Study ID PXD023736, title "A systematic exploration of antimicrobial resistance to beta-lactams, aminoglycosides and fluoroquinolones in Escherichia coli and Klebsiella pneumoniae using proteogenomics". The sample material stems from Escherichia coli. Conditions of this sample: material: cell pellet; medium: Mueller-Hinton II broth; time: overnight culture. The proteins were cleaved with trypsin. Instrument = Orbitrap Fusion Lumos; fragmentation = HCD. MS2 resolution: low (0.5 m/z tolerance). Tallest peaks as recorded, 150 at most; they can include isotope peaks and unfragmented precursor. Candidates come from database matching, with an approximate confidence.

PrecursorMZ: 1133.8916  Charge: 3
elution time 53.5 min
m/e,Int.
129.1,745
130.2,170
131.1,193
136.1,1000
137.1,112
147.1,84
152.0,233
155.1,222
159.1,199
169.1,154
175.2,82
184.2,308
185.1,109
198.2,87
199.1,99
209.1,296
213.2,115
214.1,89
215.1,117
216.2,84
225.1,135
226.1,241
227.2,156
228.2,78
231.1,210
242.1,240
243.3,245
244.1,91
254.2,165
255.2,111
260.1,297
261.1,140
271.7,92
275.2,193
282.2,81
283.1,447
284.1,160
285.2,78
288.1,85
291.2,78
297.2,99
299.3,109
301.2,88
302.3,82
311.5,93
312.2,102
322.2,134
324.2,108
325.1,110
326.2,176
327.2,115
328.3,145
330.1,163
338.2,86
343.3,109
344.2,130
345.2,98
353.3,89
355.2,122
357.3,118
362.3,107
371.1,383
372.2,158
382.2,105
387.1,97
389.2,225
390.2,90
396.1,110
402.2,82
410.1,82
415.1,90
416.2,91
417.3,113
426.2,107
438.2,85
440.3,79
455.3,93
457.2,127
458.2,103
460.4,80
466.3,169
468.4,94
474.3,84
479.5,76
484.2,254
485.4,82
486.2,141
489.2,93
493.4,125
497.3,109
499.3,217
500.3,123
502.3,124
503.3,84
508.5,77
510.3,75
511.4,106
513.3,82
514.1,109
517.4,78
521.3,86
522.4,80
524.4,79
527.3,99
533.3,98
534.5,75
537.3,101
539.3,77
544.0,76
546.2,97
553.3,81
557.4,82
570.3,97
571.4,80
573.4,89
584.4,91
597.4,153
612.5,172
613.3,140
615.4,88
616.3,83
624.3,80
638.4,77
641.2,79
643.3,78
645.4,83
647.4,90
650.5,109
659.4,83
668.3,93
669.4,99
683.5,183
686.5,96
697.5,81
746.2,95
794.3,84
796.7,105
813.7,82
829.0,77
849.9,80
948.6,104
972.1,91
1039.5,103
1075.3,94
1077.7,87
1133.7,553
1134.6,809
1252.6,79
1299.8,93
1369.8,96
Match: SATELLAYC[Carbamidomethyl]NETGYSLSGLAMQNELALHSKK
Assignment confidence: confident
Not ruled out: none
Modified residues: carbamidomethylation on C9
Explained intensity: 22%
Backbone bonds with an ion: 12 of 30
Protein: L-serine dehydratase 1 (sdaA, P16095)
Location: 173-203
Species: Escherichia coli
Precursor neutral mass: 3398.653 Da
Residues whose order the peaks leave open: S1-A2, A7-E11, T12-L19, A20-L25
Identified fragments: 129.1: y1-H2O; 131.1: a2; 136.1: immonium Y; 159.1: b2; 260.1: b3; 275.2: y2; 362.3: y3; 371.1: b4-H2O; 389.2: b4; 499.3: y4; 502.3: b5; 597.4: b6-H2O; 612.5: y5; 615.4: b6; 683.5: y6; 1252.6: b11; 1369.8: y12